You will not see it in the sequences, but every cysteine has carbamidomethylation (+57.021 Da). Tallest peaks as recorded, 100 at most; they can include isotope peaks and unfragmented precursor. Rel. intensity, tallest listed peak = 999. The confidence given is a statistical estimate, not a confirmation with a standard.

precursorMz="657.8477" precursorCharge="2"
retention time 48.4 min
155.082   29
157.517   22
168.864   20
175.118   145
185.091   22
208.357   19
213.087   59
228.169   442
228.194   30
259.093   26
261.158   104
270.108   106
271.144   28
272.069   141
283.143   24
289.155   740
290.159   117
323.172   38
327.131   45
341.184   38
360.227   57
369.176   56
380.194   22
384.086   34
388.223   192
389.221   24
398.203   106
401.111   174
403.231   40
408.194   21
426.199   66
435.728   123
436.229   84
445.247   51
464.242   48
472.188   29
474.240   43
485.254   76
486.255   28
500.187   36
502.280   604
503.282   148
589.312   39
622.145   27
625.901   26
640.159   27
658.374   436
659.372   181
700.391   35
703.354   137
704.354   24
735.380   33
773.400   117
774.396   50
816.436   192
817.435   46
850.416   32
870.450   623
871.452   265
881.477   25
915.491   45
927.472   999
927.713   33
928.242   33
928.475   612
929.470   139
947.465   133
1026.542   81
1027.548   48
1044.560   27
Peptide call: (+27.99)-FLVGPDGVPVMR
Assignment confidence: likely, 80%
Alternative assignments: something unlisted [unlikely, 20%]
Measured neutral mass: 1313.681 Da
Fragment matches: 155.082 -> int GP, 175.118 -> y1, 185.091 -> int PD-CO, 213.087 -> int PD, 261.158 -> a2, 270.108 -> int GPD, 271.144 -> b2-H2O, 289.155 -> b2, 290.159 -> b2 isotope, 327.131 -> int GPDG, 360.227 -> a3, 369.176 -> int VGPD, 388.223 -> b3, 435.728 -> y8 2+, 436.229 -> y8 2+ isotope, 445.247 -> b4, 464.242 -> y9 2+, 485.254 -> y4-NH3, 486.255 -> y4-NH3 isotope, 502.280 -> y4, 503.282 -> y4 isotope, 773.400 -> y7, 870.450 -> y8, 871.452 -> y8 isotope, 927.472 -> y9, 928.475 -> y9 isotope, 929.470 -> y9 2nd isotope, 1026.542 -> y10, 1027.548 -> y10 isotope

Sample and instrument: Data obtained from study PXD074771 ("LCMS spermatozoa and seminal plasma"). The sample was taken from Equus caballus. Ejaculates separated into seminal plasma and sperm pellet; proteins digested and analysed by Vanquish nanoLC with Orbitrap Exploris 240 in DDA mode; Sequest HT search against horse UniProt proteome, 1% FDR. Conditions of this sample: material: spermatozoa (semen pellet). The sample was digested using trypsin. Spectra were acquired by HCD fragmentation.